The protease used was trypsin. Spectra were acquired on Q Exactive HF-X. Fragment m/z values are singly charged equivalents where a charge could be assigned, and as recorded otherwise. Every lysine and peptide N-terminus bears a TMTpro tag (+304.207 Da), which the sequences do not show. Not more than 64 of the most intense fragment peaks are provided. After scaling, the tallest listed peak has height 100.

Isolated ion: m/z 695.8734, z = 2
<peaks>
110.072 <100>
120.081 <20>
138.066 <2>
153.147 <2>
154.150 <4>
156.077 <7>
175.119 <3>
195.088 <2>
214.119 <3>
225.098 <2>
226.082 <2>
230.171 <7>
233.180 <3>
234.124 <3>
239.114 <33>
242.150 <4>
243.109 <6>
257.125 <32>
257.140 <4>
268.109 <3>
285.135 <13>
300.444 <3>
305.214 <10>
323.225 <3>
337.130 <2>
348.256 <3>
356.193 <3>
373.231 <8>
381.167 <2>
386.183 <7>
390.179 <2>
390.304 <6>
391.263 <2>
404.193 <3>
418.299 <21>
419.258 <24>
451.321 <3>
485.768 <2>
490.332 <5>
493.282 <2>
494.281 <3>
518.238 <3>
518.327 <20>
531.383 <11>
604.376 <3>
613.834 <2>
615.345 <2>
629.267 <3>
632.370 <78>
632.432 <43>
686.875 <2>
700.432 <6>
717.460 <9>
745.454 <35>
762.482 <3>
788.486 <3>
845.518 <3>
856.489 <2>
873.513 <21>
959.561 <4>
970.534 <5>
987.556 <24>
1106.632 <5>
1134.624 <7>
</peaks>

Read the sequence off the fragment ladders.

Precursor m/z 695.8734, charge 2+, neutral mass 1389.732 Da.

Reading from the C-terminal end, the y series starts at water plus a proton (19.018):
y2 257.125: +238.107 = perhaps H + T (order unknown)
y3 404.193: +147.068 = F
y4 518.238: +114.045 = N
Gap between the last y ion and the whole peptide (MH+): 872.50 = a gap (residues unknown)

Take a proton (1.007) as the start and read the b series from the N-terminus:
b1 419.258: +418.251 = N with the terminal +304.21
b2 518.327: +99.069 = V
b3 632.370: +114.043 = N
b4 745.454: +113.084 = L/I
b5 873.513: +128.059 = Q
b6 987.556: +114.043 = N
b7 1134.624: +147.068 = F
Gap from the last b ion to MH+ - H2O: 238.10 = perhaps H + T (order unknown)

Together the steps give NVNLQNF(238.107 Da), with each open stretch written as its mass. Mass does not tell L from I, so L stands for either.

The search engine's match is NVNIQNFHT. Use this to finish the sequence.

238.107 Da is HT, whose residues add up to 238.107.
Calculated mass 1389.733 Da; observed 1389.732 Da.

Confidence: confident, 99%
Matched peaks: 110.072 = imm. H, 120.081 = imm. F, 214.119 = internal VN, 239.114 = y2-H2O, 242.150 = internal IQ, 243.109 = internal QN, 257.125 = y2, 257.140 = internal FH-CO, 285.135 = internal FH, 305.214 = intact tag, 356.193 = internal NIQ, 386.183 = y3-H2O, 390.179 = internal QNF, 391.263 = a1, 404.193 = y3, 419.258 = b1, 490.332 = a2, 518.238 = y4, 518.327 = b2, 604.376 = a3, 615.345 = b3-NH3, 629.267 = y5-NH3, 632.370 = b3, 686.875 = p-H2O^2+, 717.460 = a4, 745.454 = b4, 845.518 = a5, 856.489 = b5-NH3, 873.513 = b5, 959.561 = a6, 970.534 = b6-NH3, 987.556 = b6, 1106.632 = a7, 1134.624 = b7